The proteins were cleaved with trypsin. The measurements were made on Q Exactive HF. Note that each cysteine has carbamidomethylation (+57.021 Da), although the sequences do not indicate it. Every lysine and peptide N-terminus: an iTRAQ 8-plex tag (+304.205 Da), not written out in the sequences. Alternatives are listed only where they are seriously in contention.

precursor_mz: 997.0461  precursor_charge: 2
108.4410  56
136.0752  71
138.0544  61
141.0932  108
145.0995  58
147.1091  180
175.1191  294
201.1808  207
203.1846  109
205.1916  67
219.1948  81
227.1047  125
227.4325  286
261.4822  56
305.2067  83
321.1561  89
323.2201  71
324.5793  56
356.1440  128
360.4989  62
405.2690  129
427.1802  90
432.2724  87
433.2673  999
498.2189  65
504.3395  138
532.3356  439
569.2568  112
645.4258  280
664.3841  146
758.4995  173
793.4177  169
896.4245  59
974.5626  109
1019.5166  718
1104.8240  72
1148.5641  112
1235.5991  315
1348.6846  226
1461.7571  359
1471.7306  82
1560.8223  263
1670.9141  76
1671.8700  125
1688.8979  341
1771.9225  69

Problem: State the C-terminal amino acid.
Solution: R (arginine).

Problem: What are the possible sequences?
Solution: QVLLSEPEEAAALYR
ID confidence: very high, 99%

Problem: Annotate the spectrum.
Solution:
136.0752  Imm-Y
175.1191  y1
227.1047  int(EP)
321.1561  y2-NH3
356.1440  int(EPE)
405.2690  a1
427.1802  int(PEEA)
433.2673  b1
498.2189  int(PEEAA)
504.3395  a2
532.3356  b2
569.2568  int(PEEAAA)
645.4258  b3
664.3841  y6
758.4995  b4
793.4177  y7
1019.5166  y9
1148.5641  y10
1235.5991  y11
1348.6846  y12
1461.7571  y13
1560.8223  y14

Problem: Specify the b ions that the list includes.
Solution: b1, b2, b3 and b4.

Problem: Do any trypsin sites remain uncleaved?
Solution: Zero missed sites.